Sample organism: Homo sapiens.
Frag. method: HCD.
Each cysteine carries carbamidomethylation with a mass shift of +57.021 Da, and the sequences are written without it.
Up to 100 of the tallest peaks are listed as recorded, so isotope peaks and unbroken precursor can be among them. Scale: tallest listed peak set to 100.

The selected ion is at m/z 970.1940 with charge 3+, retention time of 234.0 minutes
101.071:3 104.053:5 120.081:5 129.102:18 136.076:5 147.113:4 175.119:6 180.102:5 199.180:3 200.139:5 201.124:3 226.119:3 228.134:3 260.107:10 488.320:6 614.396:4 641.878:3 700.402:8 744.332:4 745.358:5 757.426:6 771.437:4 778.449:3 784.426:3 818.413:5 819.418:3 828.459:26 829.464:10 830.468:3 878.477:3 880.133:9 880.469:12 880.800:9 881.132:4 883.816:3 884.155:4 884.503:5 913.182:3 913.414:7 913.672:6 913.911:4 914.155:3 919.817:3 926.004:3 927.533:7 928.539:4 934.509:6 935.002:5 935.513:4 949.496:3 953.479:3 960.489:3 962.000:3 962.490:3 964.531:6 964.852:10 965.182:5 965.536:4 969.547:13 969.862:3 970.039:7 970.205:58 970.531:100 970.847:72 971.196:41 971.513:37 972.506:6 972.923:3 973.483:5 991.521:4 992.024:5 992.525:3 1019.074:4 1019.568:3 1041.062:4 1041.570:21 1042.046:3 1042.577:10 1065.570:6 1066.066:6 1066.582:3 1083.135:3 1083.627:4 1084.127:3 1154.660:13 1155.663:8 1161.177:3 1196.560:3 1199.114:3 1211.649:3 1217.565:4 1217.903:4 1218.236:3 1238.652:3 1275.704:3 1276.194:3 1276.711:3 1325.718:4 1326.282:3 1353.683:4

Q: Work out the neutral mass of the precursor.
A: Computed: 2907.560 Da. Method: (m/z − 1.00728) × 3.

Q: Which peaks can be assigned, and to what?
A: 175.119 [y1] | 488.320 [y4] | 700.402 [y6] | 771.437 [y7] | 828.459 [y8] | 927.533 [y9] | 1041.570 [y10] | 1154.660 [y11] | 641.878 [y12(2+)] | 778.449 [y15(2+)] | 1019.074 [y20(2+)] | 1083.135 [y21(2+)] | 1161.177 [y23(2+)] | 1275.704 [y26(2+)] | 260.107 [b2] | 744.332 [b8] | 1238.652 [b13] | 1353.683 [b14] | 934.509 [b19(2+)] | 991.521 [b20(2+)] | 1041.062 [b21(2+)] | 953.479 [b10-18] | 964.531 [parent-17(3+)] | 200.139 [internal QV-28] | 201.124 [internal VT] | 226.119 [internal GAP] | 228.134 [internal QV] | 101.071 [imm Q] | 104.053 [imm M] | 829.464 [y8 M+1] | 830.468 [y8 M+2] | 928.539 [y9 M+1] | 992.024 [b20(2+) M+1] | 992.525 [b20(2+) M+2] | 1019.568 [y20(2+) M+1] | 1042.577 [y10 M+1] | 1083.627 [y21(2+) M+1] | 1084.127 [y21(2+) M+2] | 1155.663 [y11 M+1]

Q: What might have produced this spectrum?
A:
1. MQVGGDGVKVPGIDATTKLNVGAPDVTLR (99%)

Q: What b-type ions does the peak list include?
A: b2, b8, b13, b14, b19, b20 and b21.

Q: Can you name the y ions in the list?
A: y1, y4, y6, y7, y8, y9, y10, y11, y12, y15, y20, y21, y23 and y26.